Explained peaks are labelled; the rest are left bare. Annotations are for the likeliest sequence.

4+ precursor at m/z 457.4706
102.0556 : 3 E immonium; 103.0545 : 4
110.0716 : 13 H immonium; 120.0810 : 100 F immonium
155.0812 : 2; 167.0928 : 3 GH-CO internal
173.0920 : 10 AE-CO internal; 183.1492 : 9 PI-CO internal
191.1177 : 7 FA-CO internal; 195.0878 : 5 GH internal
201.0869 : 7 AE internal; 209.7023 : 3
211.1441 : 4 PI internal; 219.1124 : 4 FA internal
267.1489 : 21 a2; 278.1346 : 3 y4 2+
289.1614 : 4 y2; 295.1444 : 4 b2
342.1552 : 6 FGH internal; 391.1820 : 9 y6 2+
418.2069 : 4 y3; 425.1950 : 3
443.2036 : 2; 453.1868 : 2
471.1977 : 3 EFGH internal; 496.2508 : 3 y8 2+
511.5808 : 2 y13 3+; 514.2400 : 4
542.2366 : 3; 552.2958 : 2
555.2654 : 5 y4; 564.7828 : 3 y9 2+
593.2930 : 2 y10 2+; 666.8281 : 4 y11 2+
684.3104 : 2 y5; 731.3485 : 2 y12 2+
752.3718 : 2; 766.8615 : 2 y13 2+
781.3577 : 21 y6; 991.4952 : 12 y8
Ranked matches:
  FFAEFGHPIPEHENR, probability 99%
Modified residues: none | Formula: C85H115N23O23 | Calculated monoisotopic mass: 1825.8536 Da | Error: -0.2 ppm | Intensity explained: 91%

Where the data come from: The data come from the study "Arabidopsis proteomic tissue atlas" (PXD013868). Sample: Arabidopsis thaliana. Sample conditions: strain: Columbia-0; genotype: wild type. The protease used was trypsin. Acquisition: HCD on Q Exactive HF.